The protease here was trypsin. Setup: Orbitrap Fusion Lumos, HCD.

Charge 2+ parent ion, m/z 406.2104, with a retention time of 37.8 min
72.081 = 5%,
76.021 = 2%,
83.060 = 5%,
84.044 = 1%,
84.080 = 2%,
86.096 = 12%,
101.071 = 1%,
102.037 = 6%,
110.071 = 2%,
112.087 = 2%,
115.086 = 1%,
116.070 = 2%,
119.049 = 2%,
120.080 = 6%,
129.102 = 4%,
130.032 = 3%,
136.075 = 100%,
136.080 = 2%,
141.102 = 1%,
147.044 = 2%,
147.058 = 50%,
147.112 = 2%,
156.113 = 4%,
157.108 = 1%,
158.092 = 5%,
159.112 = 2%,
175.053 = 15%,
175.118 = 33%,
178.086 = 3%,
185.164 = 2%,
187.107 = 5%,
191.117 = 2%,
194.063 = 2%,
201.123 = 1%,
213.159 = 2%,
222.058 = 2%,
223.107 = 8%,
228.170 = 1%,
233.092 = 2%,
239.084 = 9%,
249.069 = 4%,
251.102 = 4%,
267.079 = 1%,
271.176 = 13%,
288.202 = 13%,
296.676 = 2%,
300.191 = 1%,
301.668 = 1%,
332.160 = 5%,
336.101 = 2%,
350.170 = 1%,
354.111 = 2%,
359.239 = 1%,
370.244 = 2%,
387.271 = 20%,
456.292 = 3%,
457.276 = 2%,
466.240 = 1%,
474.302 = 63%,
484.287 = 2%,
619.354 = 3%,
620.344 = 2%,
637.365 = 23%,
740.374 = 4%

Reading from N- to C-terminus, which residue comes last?
Residue: arginine (R).

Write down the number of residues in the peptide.
7 amino acid residues.

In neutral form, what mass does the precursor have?
810.406 Da [(m/z − 1.00728) × 2].

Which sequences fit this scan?
ACYSVLR
P(correct): 0.99

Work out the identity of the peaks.
136.075 is immonium Y | 474.302 is y4+ | 147.058 is a2+ | 175.118 is y1+ | 637.365 is y5+ | 387.271 is y3+ | 175.053 is b2+ | 288.202 is y2+ | 271.176 is y2-NH3+ | 86.096 is immonium L/I | 239.084 is int(CY-CO) | 223.107 is int(YS-CO) | 72.081 is immonium V | 158.092 is y1-NH3+ | 187.107 is int(SV) | 332.160 is int(YSV-H2O) | 740.374 is y6+ | 251.102 is int(YS) | 456.292 is y4-H2O+ | 619.354 is y5-H2O+ | 185.164 is int(VL-CO) | 233.092 is int(YS-H2O) | 159.112 is int(SV-CO) | 370.244 is y3-NH3+ | 336.101 is int(CYS-H2O) | 213.159 is int(VL) | 112.087 is immonium R-NH3 | 620.344 is y5-NH3+ | 457.276 is y4-NH3+ | 354.111 is int(CYS) | 267.079 is int(CY) | 350.170 is int(YSV) | 157.108 is y1-H2O+ | 300.191 is int(SVL)

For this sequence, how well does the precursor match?
The m/z calculates to 406.2102, so the error is +0.5 ppm.

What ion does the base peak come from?
m/z 136.075 represents immonium Y, namely the immonium ion of tyrosine.

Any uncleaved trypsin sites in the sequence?
There are none.